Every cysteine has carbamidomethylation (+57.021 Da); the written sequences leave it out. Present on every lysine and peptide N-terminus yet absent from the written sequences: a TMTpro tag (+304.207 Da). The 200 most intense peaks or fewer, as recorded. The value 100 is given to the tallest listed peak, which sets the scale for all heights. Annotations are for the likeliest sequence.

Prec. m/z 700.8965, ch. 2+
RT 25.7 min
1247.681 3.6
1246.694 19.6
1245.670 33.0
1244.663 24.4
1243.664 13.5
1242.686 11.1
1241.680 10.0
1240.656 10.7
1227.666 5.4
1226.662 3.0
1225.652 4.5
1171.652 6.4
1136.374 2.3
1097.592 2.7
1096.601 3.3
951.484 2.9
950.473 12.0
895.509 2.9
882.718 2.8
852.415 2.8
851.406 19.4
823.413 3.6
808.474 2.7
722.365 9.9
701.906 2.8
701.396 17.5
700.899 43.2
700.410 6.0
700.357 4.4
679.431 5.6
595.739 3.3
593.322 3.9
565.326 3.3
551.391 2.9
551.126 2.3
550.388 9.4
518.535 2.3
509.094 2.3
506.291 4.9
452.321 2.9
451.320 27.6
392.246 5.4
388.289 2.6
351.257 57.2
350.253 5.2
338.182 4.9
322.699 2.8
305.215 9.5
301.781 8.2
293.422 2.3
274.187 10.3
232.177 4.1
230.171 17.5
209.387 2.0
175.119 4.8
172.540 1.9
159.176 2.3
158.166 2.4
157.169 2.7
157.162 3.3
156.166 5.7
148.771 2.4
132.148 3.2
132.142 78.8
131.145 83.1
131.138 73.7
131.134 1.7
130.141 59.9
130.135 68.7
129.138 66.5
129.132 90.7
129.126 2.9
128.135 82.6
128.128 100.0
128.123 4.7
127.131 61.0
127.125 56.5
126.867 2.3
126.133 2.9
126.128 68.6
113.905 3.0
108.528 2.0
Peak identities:
128.128  reporter ion
129.132  reporter ion
131.145  reporter ion
128.135  reporter ion
132.142  reporter ion
131.138  reporter ion
130.135  reporter ion
126.128  reporter ion
129.138  reporter ion
127.131  reporter ion
130.141  reporter ion
127.125  reporter ion
700.899  prec++
451.320  y(1)
851.406  b(5)
701.396  prec++ isotope
950.473  b(6)
722.365  b(4)
305.215  whole tag
550.388  y(2)
679.431  y(3)
392.246  b(1)
506.291  b(2)
128.123  reporter ion
593.322  b(3)
823.413  a(5)
565.326  a(3)
132.148  reporter ion
129.126  reporter ion
551.391  y(2) isotope
951.484  b(6) isotope
895.509  y(5)
452.321  y(1) isotope
126.133  reporter ion
852.415  b(5) isotope
808.474  y(4)
131.134  reporter ion
Hits:
1. SNSEEVK	almost certain, 99%
Formula: C47[13C]14H103N11[15N]4O21
Share of listed intensity explained: 77%
Residues whose order the peaks leave open: none

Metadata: Material from Arabidopsis thaliana was analysed. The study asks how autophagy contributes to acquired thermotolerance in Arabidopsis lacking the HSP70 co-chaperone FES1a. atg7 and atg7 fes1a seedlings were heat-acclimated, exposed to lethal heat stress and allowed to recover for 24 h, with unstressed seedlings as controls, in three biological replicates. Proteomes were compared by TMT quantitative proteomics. Sample details: material: seedlings; medium: MS solid medium. Proteolytic enzyme: trypsin. Mass spectrometer: Q Exactive HF. Fragmentation method: HCD.